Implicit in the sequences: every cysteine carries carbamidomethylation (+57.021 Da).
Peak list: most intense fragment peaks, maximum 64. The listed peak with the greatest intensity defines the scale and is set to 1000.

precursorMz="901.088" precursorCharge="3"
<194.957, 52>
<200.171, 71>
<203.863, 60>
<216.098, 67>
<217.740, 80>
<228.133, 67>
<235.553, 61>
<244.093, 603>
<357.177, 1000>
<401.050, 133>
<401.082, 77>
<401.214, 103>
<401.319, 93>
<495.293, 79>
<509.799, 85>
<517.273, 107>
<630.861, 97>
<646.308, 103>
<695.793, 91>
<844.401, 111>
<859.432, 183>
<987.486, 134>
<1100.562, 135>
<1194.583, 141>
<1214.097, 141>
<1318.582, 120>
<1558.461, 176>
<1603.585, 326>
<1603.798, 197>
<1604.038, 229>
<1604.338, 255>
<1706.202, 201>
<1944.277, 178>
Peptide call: NELIPEQNM(ox)ECLNIQNVENQQK
Est. probability: 90%
Competing matches: nothing close
Mods: oxidation on M9 | Matched intensity: 41% | Bonds covered: 6 of 21 | Observed mass: 2700.242 Da | Stretches of unproven order: N1-E2, I4-N13, N16-E18, N19-K22
Assigned peaks:
- 216.098: a2
- 228.133: internal-LN
- 244.093: b2
- 357.177: b3
- 517.273: y4
- 859.432: y7
- 987.486: y8
- 1100.562: y9

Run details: Organism of origin: Schistosoma mansoni. Recorded for this sample: material: esophageal fragment of adult worm; time: adult, 45 days after mouse infection. Proteins were digested with trypsin. Mass spectrometer used: Q Exactive HF.